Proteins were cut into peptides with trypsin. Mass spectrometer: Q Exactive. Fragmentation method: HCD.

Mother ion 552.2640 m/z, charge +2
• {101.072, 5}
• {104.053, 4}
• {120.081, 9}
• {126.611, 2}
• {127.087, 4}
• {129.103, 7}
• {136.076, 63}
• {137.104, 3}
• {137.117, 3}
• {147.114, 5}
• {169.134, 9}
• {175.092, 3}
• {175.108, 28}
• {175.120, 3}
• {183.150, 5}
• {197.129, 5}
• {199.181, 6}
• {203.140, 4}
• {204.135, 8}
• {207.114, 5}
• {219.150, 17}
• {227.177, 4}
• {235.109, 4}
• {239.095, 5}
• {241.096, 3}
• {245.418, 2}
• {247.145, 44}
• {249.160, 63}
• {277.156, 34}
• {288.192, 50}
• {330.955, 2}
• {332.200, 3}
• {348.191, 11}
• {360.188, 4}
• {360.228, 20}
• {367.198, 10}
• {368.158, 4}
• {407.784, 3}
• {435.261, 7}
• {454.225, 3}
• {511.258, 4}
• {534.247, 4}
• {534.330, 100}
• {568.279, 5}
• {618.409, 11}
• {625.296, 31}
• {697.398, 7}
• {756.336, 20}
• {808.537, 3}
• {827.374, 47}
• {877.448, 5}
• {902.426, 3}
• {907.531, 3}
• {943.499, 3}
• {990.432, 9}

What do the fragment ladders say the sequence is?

The neutral mass of the precursor (m/z 552.2640, 2+) is 1102.513 Da.

y series, C-terminal residue first, counted from water plus a proton (19.018):
y1 147.114: +128.096 = K
y2 204.135: +57.021 = G
y3 367.198: +163.063 = Y
y4 454.225: +87.027 = S
y5 511.258: +57.033 = G
y6 568.279: +57.021 = G
y7 625.296: +57.017 = G
y8 756.336: +131.040 = M
y9 827.374: +71.038 = A
y10 990.432: +163.058 = Y
From the last y ion to the intact peptide (MH+): 113.09 = L/I

b ladder from the N-terminus, baseline proton = 1.007:
b2 277.156: +276.149 = tentatively L/I + Y, order unknown
b3 348.191: +71.035 = A

Peptide matched to the spectrum: IYAMGGGSYGK, computed mass 1102.512 Da. The ladders do not distinguish L from I.

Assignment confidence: near certain, 99%
Assigned peaks: imm. M = 104.053 | y1-H2O = 129.103 | imm. Y = 136.076 | y1 = 147.114 | y2 = 204.135 | internal YA-CO = 207.114 | internal YA = 235.109 | a2 = 249.160 | b2 = 277.156 | b3 = 348.191 | y3 = 367.198 | y4 = 454.225 | y5 = 511.258 | y6 = 568.279 | y7 = 625.296 | y8 = 756.336 | y9 = 827.374 | y10 = 990.432